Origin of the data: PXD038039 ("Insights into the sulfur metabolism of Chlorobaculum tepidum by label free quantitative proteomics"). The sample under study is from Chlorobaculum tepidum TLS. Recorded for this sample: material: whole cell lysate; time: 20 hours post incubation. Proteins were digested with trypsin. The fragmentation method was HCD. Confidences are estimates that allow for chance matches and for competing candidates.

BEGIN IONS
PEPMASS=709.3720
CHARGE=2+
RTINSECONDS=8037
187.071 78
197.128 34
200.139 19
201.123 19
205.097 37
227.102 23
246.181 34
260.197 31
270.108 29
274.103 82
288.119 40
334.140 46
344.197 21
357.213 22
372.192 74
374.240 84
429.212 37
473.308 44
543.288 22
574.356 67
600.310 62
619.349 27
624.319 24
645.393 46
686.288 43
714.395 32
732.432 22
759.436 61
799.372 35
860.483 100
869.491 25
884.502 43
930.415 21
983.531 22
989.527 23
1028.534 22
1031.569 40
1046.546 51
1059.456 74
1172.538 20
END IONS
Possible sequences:
1. (pyro)-QLFGETNATVNLK	0.99
Intensity explained: 59% | Bonds covered: 9 of 12 | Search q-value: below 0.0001 | From protein: Triosephosphate isomerase (tpiA, Q8KCH7) | Position in protein: 96-108 | Protein's organism: Chlorobaculum tepidum | Observed mass: 1416.729 Da
Explained peaks: y8 = 860.483 | y3 = 374.240 | int(GE) = 187.071 | b3 = 372.192 | y5 = 574.356 | y7 = 759.436 | y10 = 1046.546 | y6 = 645.393 | int(FGE) = 334.140 | y4 = 473.308 | int(GET) = 288.119 | int(FG) = 205.097 | b4 = 429.212 | a2 = 197.128 | y2 = 260.197 | int(GET-H2O) = 270.108 | y9 = 989.527 | y3-NH3 = 357.213 | y10-H2O = 1028.534 | a3 = 344.197 | int(TV) = 201.123